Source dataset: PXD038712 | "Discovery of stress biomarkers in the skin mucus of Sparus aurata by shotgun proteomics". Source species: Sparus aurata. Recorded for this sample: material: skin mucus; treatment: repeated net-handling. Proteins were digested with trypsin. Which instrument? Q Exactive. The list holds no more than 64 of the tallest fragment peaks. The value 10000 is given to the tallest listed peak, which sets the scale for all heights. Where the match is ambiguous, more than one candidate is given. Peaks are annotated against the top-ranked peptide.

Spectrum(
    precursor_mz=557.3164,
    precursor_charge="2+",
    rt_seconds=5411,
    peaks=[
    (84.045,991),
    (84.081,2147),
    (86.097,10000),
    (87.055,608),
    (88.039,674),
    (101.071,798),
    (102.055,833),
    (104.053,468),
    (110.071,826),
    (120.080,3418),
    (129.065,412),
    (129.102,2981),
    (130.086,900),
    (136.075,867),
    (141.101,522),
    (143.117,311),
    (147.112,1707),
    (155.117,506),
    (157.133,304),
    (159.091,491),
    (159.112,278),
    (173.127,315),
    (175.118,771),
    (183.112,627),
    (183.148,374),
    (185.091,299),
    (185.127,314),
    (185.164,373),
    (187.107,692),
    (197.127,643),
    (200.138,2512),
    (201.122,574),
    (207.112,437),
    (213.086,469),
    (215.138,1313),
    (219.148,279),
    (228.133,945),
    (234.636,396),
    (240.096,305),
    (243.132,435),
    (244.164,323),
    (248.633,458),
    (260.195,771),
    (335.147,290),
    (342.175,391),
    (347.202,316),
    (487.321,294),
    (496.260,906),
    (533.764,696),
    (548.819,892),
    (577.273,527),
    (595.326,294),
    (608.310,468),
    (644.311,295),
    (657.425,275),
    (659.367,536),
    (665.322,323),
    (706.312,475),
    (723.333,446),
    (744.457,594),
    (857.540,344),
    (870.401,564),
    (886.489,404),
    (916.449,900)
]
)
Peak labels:
- K-NH3 immonium, 84.08
- L/I immonium, 86.10
- a1, 87.06
- D immonium, 88.04
- y1-H2O, 129.10
- y1-NH3, 130.09
- y1, 147.11
- a2, 200.14
- b2, 228.13
- y2, 260.20
- b3, 342.18
- y4, 487.32
- y6, 659.37
- y8, 886.49
Leading candidate: NINIGDINIK [0.99]
Modified residues: none
Calculated monoisotopic mass: 1112.6190 Da
Error: -0.7 ppm
Share of listed intensity explained: 46%
Backbone bonds with an ion: 6 of 9
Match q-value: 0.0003
Source protein: Adaptor related protein complex 3 subunit sigma 2 (ap3s2, A0A671Y004)
Location: 176-185